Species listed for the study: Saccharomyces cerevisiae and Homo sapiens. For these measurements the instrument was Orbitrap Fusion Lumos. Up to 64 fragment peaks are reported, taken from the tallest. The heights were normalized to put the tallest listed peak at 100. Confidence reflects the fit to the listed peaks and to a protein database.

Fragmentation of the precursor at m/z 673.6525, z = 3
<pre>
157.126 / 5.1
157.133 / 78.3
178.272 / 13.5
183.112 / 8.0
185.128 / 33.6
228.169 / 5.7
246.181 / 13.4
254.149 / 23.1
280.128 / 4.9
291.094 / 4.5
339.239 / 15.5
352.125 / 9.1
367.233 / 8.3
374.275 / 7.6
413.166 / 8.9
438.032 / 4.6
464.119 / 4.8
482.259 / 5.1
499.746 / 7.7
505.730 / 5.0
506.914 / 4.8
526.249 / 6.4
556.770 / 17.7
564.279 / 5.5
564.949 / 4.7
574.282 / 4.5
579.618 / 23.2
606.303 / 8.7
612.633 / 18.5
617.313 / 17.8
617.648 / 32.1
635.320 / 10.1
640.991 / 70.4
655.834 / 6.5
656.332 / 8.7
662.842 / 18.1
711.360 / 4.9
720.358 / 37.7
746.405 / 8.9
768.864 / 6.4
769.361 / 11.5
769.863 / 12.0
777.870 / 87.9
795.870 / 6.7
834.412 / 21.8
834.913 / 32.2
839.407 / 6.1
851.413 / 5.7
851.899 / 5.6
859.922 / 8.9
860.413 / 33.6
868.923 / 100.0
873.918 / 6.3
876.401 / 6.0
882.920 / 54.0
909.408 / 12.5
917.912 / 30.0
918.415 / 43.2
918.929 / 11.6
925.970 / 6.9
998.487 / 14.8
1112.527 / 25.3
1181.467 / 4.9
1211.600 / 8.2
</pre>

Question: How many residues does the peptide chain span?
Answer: Number of residues: 17.

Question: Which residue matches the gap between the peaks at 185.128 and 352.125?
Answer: It works out to 166.997, which fits serine (S) with phosphorylation (residue mass 166.998).

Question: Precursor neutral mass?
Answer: The neutral mass is 2017.936 Da, from (m/z − 1.00728) × 3.

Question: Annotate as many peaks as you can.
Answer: y2+ +VK at 246.18, y3+ +K at 374.28, y6+ +ENE at 746.41, y8+ +HD at 998.49, y8++ at 499.75, y9+ +N at 1112.53, y9++ at 556.77, y10+ +V at 1211.60, y10++ at 606.30, y11++ +L at 662.84, y12++ +D at 720.36, y13++ +D at 777.87, y14++ +L at 834.41, y15++ +S[Phospho] at 917.91, b2+ +AL at 185.13, b3+ +S[Phospho] at 352.13, y2-H2O+ at 228.17, y12-H2O++ at 711.36, y13-H2O++ at 768.86, y13-NH3++ at 769.36, y15-H3PO4++ at 868.92, b3-H3PO4+ at 254.15, b4-H3PO4+ at 367.23, b5-H3PO4+ at 482.26, a2+ at 157.13, parent-H3PO4+++ at 640.99, y13-NH3++ isotope at 769.86, y14++ isotope at 834.91, y15++ isotope at 918.42, y15++ 2nd isotope at 918.93

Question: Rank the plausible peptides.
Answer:
1) ALS[Phospho]LDDLVNHDENEKVK, high

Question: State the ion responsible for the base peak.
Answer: Peak at m/z 868.923, assigned y15-H3PO4++: the last 15 residues (SLDDLVNHDENEKVK), charge 2+ after loss of phosphoric acid.

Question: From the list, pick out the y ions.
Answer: y2, y3, y6, y8, y9, y10, y11, y12, y13, y14 and y15.